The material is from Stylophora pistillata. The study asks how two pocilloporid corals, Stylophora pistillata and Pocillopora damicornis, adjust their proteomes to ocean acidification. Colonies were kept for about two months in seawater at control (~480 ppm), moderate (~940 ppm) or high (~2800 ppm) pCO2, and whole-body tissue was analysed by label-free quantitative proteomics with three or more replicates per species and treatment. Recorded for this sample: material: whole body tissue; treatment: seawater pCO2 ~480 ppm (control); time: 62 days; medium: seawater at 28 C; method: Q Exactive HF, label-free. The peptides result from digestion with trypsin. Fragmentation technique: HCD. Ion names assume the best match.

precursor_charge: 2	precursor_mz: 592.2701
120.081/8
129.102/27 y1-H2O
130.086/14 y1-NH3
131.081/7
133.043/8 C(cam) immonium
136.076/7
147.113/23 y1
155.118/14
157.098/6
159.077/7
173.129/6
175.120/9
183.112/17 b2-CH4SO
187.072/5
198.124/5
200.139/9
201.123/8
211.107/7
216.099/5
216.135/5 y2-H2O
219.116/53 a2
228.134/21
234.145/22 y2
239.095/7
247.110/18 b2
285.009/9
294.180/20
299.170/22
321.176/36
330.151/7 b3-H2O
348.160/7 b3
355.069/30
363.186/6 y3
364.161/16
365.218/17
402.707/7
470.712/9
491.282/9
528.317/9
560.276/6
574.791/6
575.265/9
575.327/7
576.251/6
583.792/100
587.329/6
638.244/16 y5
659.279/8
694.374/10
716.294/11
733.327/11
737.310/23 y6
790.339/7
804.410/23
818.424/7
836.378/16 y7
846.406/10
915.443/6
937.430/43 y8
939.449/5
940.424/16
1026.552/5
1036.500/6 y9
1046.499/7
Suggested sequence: M[+15.9949]VTVVC[+57.0215]DESK
Certainty: 99%
Could also be: none
Modified residues: oxidation on M1 and carbamidomethylation on C6 | Theoretical neutral mass: 1182.5261 Da | Matched intensity: 35% | Backbone bonds with an ion: 8 of 9 | Measured neutral mass: 1182.526 Da